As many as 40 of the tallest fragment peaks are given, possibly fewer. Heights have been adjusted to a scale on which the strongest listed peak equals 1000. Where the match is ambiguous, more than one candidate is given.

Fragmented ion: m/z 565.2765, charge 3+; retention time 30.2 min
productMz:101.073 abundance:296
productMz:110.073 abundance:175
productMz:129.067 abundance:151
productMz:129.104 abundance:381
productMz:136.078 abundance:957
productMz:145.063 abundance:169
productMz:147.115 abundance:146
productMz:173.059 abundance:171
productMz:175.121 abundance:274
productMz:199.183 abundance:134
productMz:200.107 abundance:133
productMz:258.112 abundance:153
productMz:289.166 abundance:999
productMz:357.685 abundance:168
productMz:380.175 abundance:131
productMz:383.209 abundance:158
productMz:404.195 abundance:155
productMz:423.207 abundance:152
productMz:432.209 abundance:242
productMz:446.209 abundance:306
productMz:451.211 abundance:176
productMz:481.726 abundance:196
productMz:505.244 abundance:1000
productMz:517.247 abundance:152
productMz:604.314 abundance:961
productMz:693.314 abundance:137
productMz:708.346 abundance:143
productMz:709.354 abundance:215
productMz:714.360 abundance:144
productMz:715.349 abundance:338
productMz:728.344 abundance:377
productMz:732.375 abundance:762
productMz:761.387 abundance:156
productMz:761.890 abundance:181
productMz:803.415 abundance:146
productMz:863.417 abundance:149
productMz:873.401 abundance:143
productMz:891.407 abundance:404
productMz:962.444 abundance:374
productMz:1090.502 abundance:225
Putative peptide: DGSTRPNYAQVTDNR (0.99)
Modifications: none | Chemical formula: C68H108N24O27 | Theoretical neutral mass: 1692.7816 Da | Matched intensity: 81% | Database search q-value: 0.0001 | Residues whose order the peaks leave open: D1-G2, S3-R5, P6-N7
Identified fragments:
productMz:101.073 abundance:296 id:imm Q
productMz:110.073 abundance:175 id:?
productMz:129.067 abundance:151 id:?
productMz:129.104 abundance:381 id:?
productMz:136.078 abundance:957 id:imm Y
productMz:145.063 abundance:169 id:a(2)
productMz:147.115 abundance:146 id:?
productMz:173.059 abundance:171 id:b(2)
productMz:175.121 abundance:274 id:y(1)
productMz:199.183 abundance:134 id:?
productMz:200.107 abundance:133 id:internal AQ
productMz:258.112 abundance:153 id:?
productMz:289.166 abundance:999 id:y(2)
productMz:357.685 abundance:168 id:y(6)-18^2
productMz:380.175 abundance:131 id:?
productMz:383.209 abundance:158 id:?
productMz:404.195 abundance:155 id:y(3)
productMz:423.207 abundance:152 id:?
productMz:432.209 abundance:242 id:?
productMz:446.209 abundance:306 id:b(8)^2
productMz:451.211 abundance:176 id:?
productMz:481.726 abundance:196 id:b(9)^2
productMz:505.244 abundance:1000 id:y(4)
productMz:517.247 abundance:152 id:b(5)
productMz:604.314 abundance:961 id:y(5)
productMz:693.314 abundance:137 id:?
productMz:708.346 abundance:143 id:?
productMz:709.354 abundance:215 id:y(12)-17^2
productMz:714.360 abundance:144 id:y(6)-18
productMz:715.349 abundance:338 id:y(6)-17
productMz:728.344 abundance:377 id:b(7)
productMz:732.375 abundance:762 id:y(6)
productMz:761.387 abundance:156 id:y(13)^2
productMz:761.890 abundance:181 id:y(13)^2 13C
productMz:803.415 abundance:146 id:y(7)
productMz:863.417 abundance:149 id:a(8)
productMz:873.401 abundance:143 id:b(8)-18
productMz:891.407 abundance:404 id:b(8)
productMz:962.444 abundance:374 id:b(9)
productMz:1090.502 abundance:225 id:b(10)

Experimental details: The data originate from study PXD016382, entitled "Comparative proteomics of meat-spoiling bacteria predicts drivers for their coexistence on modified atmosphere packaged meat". Experimental condition: material: bacterial cells; medium: meat simulation medium; time: exponential growth phase. The peptides come from proteins digested with trypsin. Data were collected with HCD fragmentation on Q Exactive HF-X.